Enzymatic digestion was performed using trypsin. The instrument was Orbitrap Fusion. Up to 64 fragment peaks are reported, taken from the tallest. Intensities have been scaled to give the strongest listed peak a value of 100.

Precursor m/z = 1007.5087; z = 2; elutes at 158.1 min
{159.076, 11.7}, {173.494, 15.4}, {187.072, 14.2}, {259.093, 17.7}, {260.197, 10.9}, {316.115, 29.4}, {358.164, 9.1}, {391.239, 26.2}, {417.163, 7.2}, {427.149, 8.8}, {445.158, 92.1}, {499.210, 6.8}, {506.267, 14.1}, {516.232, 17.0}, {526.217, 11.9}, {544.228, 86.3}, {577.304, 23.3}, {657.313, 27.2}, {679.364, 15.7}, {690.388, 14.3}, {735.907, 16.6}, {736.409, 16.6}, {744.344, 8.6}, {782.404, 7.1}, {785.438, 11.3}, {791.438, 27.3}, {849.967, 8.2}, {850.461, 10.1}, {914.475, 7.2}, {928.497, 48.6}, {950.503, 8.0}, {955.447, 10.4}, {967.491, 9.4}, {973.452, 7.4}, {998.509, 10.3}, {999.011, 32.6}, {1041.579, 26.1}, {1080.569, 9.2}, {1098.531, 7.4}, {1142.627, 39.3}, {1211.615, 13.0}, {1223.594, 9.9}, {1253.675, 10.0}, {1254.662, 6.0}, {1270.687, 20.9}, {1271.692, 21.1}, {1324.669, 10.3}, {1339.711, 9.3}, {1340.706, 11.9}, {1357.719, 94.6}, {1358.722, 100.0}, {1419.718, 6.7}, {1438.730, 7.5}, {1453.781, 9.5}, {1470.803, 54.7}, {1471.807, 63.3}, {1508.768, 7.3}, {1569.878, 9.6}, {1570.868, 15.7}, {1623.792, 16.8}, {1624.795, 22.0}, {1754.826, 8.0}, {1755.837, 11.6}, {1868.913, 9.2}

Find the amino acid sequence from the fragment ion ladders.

The precursor has m/z 1007.5087 and charge 2+, which gives a neutral mass of 2013.003 Da.

In the y series, reading runs from the C-terminus and begins at water plus a proton (19.018):
y2 260.197: +241.179 = a gap (could be K + L/I, in either order)
y3 391.239: +131.042 = M
y4 506.267: +115.028 = D
y5 577.304: +71.037 = A
y6 690.388: +113.084 = L/I
y7 791.438: +101.050 = T
y8 928.497: +137.059 = H
y9 1041.579: +113.082 = L/I
y10 1142.627: +101.048 = T
y11 1270.687: +128.060 = Q
y12 1357.719: +87.032 = S
y13 1470.803: +113.084 = L/I
y14 1569.878: +99.075 = V
Interval from the last y ion to the full peptide (MH+): 444.13 = an unassigned stretch

b ions read from the N-terminal end; the starting point is a proton (1.007):
b 187.072: +186.065 = a gap (could be W, or A + D, or E + G, in either order)
b 316.115: +129.043 = E
b 445.158: +129.043 = E
b 544.228: +99.070 = V
b 657.313: +113.085 = L/I
b 744.344: +87.031 = S
b 973.452: +229.108 = a gap (could be Q + T, in either order)
b 1223.594: +250.142 = a gap (could be H + L/I, in either order)
b 1508.768: +285.174 = an unassigned stretch
b 1623.792: +115.024 = D
b 1754.826: +131.034 = M
Whole peptide (MH+, less water) minus the last b ion: 241.17 = a gap (could be K + L/I, in either order)

Sequence with mass gaps: <186.065>EEVLSQTLHTLADM<241.179>. Mass does not tell L from I, so L stands for either.

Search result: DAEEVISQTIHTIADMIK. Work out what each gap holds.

186.065: DA, 186.064 by calculation
241.179: IK, 241.179 by calculation
Total: 2013.009 Da calculated, 2013.003 Da from the precursor.

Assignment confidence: firm, 99%
Annotated peaks: 1358.722 (y12 iso1), 1357.719 (y12), 445.158 (b4), 544.228 (b5), 1471.807 (y13 iso1), 1470.803 (y13), 928.497 (y8), 1142.627 (y10), 999.011 (parent-NH3++), 316.115 (b3), 791.438 (y7), 657.313 (b6), 391.239 (y3), 1041.579 (y9), 577.304 (y5), 1624.795 (b15 iso1), 1271.692 (y11 iso1), 1270.687 (y11), 259.093 (EE internal), 516.232 (a5), 1623.792 (b15), 736.409 (y13++ iso1), 735.907 (y13++), 679.364 (y12++), 1570.868 (y14 iso1), 690.388 (y6), 187.072 (b2), 506.267 (y4), 526.217 (b5-H2O), 1340.706 (y12-H2O iso1), 159.076 (a2), 1755.837 (b16 iso1), 785.438 (y14++), 260.197 (y2), 955.447 (b9-H2O), 998.509 (parent-H2O++), 850.461 (y15++ iso1), 1223.594 (b11), 1569.878 (y14), 1453.781 (y13-NH3), 1339.711 (y12-H2O), 358.164 (EEV internal), 427.149 (b4-H2O), 744.344 (b7), 849.967 (y15++), 1754.826 (b16), 973.452 (b9), 1508.768 (b14), 417.163 (a4), 914.475 (y16++), 1419.718 (b13-H2O)